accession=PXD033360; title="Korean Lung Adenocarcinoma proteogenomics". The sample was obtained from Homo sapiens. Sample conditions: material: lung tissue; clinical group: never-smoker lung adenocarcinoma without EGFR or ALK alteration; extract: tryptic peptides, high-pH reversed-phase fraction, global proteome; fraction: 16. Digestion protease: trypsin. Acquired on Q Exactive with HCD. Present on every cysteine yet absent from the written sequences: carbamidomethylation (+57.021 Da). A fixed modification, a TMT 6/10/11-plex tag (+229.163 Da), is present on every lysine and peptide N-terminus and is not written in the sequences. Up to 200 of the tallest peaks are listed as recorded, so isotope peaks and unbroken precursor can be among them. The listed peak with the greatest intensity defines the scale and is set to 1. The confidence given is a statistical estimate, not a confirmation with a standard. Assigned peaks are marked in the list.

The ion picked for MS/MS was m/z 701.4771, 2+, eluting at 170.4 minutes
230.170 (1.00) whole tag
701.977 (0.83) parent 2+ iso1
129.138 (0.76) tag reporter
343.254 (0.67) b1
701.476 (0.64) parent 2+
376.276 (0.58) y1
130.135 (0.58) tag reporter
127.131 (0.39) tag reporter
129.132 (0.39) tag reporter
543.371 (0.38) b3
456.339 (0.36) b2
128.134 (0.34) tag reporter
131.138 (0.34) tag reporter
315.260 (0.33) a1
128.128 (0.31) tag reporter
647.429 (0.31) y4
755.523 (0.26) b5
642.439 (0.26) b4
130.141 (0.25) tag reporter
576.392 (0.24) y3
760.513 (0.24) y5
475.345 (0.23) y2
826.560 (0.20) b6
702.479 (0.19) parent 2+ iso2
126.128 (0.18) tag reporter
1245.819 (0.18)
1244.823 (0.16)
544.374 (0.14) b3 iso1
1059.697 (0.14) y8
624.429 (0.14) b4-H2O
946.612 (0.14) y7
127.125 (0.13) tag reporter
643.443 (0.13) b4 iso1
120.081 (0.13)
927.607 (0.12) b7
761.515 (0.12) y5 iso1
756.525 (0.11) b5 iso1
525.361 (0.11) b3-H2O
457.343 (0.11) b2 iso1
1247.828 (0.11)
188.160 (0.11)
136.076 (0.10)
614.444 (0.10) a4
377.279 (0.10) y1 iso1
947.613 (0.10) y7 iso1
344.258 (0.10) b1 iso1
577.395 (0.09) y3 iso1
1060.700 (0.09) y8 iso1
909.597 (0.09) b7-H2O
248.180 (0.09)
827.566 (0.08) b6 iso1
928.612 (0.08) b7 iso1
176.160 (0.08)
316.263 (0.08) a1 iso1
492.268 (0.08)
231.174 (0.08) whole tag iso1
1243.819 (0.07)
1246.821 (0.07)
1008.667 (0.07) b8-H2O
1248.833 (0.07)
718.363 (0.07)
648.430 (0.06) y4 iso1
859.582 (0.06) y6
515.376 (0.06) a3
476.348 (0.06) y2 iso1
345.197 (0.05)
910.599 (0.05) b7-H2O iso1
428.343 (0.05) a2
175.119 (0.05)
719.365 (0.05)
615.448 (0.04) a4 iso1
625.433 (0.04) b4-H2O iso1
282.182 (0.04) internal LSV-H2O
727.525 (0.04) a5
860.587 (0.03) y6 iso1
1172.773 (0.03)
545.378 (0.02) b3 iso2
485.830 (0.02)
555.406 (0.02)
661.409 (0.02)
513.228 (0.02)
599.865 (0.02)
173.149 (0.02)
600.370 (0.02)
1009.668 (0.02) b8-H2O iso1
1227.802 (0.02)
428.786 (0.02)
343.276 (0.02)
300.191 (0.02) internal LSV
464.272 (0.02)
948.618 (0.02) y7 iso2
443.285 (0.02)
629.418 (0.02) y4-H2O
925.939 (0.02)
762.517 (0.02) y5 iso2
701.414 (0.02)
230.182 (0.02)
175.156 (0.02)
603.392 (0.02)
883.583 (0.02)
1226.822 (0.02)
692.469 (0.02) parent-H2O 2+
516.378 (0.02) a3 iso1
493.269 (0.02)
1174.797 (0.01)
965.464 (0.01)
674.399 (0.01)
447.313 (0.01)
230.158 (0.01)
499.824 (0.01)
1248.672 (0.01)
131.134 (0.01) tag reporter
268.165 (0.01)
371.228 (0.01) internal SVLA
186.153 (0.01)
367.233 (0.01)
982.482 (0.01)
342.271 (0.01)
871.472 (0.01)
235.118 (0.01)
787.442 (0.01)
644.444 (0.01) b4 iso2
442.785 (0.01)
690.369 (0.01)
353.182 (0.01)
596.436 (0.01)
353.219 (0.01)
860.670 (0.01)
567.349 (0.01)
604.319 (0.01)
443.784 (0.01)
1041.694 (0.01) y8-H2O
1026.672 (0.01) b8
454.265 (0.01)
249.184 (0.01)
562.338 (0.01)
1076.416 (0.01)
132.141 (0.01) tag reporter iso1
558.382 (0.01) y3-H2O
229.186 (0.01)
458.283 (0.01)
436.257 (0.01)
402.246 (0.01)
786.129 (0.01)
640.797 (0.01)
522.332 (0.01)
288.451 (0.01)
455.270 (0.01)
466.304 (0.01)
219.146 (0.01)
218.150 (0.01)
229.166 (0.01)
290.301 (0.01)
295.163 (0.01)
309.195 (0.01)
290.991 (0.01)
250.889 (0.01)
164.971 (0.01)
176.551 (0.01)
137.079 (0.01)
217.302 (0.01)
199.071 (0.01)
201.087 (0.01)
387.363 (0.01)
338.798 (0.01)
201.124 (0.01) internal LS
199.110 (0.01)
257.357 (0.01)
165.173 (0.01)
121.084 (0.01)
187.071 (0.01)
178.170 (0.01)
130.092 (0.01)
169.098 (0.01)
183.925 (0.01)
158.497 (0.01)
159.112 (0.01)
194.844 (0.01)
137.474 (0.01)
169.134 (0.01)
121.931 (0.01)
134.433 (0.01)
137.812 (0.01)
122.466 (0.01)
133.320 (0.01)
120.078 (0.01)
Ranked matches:
- LLSVLATVK	99%
Modified residues: only the fixed ones
Elemental formula: C60[13C]8H122N12[15N]2O16
Cleavages seen: 8 of 8
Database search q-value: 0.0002
Protein match: Glycosaminoglycan xylosylkinase (FAM20B, O75063)
Residues: 379-387
Species: Homo sapiens